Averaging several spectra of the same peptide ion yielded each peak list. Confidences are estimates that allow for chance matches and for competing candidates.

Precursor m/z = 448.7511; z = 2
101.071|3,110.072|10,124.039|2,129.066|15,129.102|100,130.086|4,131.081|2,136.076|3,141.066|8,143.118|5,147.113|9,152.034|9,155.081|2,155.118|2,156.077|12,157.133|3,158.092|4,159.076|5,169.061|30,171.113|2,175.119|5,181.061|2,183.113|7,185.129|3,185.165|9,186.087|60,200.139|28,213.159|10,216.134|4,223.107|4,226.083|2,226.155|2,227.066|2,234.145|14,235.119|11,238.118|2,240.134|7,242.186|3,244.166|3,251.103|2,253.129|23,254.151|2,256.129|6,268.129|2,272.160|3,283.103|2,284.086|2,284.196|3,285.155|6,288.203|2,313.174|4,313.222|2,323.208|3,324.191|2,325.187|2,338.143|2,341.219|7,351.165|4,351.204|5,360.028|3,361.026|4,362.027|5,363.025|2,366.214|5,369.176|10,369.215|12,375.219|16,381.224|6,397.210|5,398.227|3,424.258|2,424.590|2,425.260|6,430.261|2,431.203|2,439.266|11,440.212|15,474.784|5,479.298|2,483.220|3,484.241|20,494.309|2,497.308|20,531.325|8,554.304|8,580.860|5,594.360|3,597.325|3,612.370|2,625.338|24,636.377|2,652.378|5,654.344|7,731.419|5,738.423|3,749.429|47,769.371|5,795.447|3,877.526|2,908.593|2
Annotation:
* 175.119 = y1 +R
* 288.203 = y2 +I
* 425.260 = y3 +H
* 554.304 = y4 +E
* 625.338 = y5 +A
* 313.174 = y5^2
* 738.423 = y6 +I
* 795.447 = y7 +G
* 398.227 = y7^2
* 159.076 = b2 +TG
* 272.160 = b3 +I
* 158.092 = y1-17
* 141.066 = b2-18
* 254.151 = b3-18
* 325.187 = b4-18
* 131.081 = a2
* 244.166 = a3
* 110.072 = imm H
Assignment: TGIAEHIR
Probability: 90%
Runners-up: none found
PTMs: none
Matched intensity: 12%
Bonds covered: 7 of 7
Residues the ladder does not order: none

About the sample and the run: The sample material stems from Escherichia coli. The peptide ions were fragmented by HCD.